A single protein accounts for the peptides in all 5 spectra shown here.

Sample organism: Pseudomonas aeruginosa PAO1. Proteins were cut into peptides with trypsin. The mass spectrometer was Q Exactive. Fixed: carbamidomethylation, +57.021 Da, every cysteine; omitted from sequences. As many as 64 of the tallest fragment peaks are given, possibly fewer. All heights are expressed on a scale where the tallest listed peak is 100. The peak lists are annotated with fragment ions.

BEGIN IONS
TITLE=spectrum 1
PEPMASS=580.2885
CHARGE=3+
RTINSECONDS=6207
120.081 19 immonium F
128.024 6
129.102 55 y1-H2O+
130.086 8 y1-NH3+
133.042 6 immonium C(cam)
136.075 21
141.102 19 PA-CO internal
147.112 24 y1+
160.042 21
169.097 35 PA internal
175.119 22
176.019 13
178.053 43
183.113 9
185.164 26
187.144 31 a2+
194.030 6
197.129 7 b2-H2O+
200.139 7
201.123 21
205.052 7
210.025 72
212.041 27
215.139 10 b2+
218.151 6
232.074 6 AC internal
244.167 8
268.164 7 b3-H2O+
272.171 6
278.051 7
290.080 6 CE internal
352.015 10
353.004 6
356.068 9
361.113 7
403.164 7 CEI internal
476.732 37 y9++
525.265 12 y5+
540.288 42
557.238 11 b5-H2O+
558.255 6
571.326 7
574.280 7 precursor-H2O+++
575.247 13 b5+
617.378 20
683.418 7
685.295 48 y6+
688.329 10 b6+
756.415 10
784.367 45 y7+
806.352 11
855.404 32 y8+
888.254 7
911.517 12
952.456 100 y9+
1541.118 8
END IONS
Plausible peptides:
1. TLACEIVPAVCGSSFK: 99%

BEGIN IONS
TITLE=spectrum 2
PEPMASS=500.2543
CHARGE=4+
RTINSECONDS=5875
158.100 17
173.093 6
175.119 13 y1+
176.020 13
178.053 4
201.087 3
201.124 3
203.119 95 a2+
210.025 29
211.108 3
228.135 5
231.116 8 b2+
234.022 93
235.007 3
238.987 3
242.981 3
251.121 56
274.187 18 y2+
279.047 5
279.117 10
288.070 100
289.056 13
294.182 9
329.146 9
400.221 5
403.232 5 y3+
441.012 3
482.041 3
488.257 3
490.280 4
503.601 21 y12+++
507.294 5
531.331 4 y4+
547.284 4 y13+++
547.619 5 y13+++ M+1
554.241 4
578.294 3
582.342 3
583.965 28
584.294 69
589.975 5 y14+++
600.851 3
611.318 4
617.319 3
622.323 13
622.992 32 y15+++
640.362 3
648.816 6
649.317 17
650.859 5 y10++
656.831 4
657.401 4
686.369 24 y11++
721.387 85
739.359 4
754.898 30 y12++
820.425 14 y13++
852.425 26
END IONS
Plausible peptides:
1. MVQMHANQREEIKEVR: 99%

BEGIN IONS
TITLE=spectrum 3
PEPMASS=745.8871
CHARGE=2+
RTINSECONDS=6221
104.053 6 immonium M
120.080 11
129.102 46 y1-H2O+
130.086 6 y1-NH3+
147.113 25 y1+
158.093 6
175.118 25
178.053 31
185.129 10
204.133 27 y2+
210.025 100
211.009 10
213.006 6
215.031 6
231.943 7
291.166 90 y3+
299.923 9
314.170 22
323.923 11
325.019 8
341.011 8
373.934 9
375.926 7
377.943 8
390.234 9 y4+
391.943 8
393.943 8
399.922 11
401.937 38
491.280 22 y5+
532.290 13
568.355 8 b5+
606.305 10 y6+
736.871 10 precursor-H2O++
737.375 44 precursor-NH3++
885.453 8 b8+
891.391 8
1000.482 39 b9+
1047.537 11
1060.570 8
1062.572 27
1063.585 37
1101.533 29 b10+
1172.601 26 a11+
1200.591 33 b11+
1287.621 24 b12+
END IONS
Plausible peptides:
1. RGLIQGMEDTVSGK: 99%

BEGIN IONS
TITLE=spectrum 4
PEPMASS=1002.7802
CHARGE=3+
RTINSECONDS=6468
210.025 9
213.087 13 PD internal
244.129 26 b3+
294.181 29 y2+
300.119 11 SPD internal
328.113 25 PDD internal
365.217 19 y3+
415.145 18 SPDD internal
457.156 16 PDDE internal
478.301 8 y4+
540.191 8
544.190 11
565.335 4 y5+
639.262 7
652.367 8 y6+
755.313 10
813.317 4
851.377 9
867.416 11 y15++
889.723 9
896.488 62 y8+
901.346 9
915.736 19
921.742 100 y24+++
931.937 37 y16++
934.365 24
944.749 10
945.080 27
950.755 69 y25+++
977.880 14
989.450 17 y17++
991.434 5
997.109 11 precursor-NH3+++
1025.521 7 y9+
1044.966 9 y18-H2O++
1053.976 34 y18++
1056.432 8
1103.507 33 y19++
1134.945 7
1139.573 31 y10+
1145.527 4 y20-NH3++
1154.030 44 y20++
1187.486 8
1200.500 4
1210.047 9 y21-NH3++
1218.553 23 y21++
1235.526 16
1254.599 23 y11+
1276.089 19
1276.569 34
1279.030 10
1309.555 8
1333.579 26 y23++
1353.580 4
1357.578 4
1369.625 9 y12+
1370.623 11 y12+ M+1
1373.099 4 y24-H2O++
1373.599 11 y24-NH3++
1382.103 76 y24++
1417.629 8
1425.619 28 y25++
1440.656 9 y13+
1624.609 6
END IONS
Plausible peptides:
1. GVSPDDETVEDERHADDNEPFSSLAFK: 99%

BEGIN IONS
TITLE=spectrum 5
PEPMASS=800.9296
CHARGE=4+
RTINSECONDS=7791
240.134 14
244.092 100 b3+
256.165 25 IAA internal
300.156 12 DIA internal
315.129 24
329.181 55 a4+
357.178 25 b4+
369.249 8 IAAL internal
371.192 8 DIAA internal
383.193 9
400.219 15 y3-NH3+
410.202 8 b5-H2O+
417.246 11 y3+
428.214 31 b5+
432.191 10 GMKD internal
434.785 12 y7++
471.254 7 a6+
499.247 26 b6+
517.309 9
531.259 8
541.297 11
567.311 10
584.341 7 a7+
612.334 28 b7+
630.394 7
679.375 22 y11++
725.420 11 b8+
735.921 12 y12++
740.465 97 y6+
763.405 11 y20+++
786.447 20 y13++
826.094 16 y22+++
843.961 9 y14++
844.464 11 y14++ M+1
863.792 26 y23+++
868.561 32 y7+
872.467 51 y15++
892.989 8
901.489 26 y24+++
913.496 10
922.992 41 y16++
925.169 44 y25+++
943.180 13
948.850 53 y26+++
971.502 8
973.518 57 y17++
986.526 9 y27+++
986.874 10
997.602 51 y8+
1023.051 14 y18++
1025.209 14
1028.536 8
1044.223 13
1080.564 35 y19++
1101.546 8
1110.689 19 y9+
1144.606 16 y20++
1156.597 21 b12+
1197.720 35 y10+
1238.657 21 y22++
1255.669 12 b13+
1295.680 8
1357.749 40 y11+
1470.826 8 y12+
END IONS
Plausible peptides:
1. AGDIAALIGMKDVTTGDTLCSIEKPIILER: 99%

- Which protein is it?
  Elongation factor G 1 (fusA, Q9HWD2).

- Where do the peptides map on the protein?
  TLACEIVPAVCGSSFK (256-271), GVSPDDETVEDERHADDNEPFSSLAFK (297-323), MVQMHANQREEIKEVR (363-378), AGDIAALIGMKDVTTGDTLCSIEKPIILER (379-408), RGLIQGMEDTVSGK (642-655).

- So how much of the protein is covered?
  A total of 103 of 706 residues (15%).